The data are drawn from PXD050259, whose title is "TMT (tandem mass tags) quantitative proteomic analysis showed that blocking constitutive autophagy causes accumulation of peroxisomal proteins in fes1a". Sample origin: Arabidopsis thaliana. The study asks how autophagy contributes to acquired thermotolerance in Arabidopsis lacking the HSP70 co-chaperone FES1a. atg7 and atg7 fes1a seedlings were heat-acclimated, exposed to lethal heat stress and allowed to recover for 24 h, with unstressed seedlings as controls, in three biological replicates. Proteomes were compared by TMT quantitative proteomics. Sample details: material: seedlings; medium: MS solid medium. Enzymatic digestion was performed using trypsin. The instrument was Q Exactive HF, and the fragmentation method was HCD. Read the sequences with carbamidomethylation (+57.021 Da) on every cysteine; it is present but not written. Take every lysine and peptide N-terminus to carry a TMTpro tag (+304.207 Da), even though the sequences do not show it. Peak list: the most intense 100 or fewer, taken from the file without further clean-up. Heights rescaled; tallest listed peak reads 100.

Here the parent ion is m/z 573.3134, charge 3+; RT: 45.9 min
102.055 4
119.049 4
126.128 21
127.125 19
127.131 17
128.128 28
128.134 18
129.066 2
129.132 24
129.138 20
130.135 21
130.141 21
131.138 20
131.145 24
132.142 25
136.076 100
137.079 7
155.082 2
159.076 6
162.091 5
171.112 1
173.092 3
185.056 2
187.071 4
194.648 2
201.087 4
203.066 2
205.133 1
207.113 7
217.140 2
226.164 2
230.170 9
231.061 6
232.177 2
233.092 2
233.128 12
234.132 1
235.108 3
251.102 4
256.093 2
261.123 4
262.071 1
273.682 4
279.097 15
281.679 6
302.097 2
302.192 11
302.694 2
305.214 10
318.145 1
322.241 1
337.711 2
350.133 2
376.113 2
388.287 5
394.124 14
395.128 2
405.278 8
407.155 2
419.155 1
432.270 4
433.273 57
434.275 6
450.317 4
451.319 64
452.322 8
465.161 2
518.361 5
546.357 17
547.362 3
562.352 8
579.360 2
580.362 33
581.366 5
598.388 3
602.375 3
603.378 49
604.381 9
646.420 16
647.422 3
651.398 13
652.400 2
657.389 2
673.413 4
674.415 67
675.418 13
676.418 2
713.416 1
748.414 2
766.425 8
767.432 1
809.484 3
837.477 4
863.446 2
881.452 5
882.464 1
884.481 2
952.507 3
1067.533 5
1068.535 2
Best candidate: QIGAYDDAEK
Assignment confidence: 0.99
Molecular formula: C63[13C]14H122N14[15N]4O25
Cleavages seen: 9 of 9
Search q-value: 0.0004
Residues the ladder does not order: none
Annotation: 102.06: immonium E | 126.13: reporter | 127.13: reporter | 127.13: reporter | 128.13: reporter | 128.13: reporter | 129.07: internal GA | 129.13: reporter | 129.14: reporter | 130.14: reporter | 130.14: reporter | 131.14: reporter | 131.15: reporter | 132.14: reporter | 136.08: immonium Y | 137.08: immonium Y 13C | 159.08: internal DA-CO | 171.11: internal IG | 173.09: internal AE-CO | 187.07: internal DA | 201.09: internal AE | 203.07: internal DD-CO | 207.11: internal AY-CO | 226.16: y1++ | 231.06: internal DD | 235.11: internal AY | 251.10: internal YD-CO | 279.10: internal YD | 281.68: y2-H2O++ | 302.10: internal DDA | 305.21: cleaved tag | 350.13: internal AYD | 394.12: internal YDD | 395.13: internal YDD 13C | 405.28: a1+ | 407.16: internal GAYD | 433.27: b1+ | 434.28: b1+ 13C | 451.32: y1+ | 452.32: y1+ 13C | 465.16: internal AYDD | 518.36: a2+ | 546.36: b2+ | 547.36: b2+ 13C | 562.35: y2-H2O+ | 580.36: y2+ | 581.37: y2+ 13C | 603.38: b3+ | 604.38: b3+ 13C | 646.42: a4+ | 647.42: a4+ 13C | 651.40: y3+ | 652.40: y3+ 13C | 657.39: b4-NH3+ | 674.42: b4+ | 675.42: b4+ 13C | 676.42: b4+ 13C2 | 748.41: y4-H2O+ | 766.43: y4+ | 767.43: y4+ 13C | 809.48: a5+ | 837.48: b5+ | 863.45: y5-H2O+ | 881.45: y5+ | 952.51: b6+ | 1067.53: b7+ | 1068.54: b7+ 13C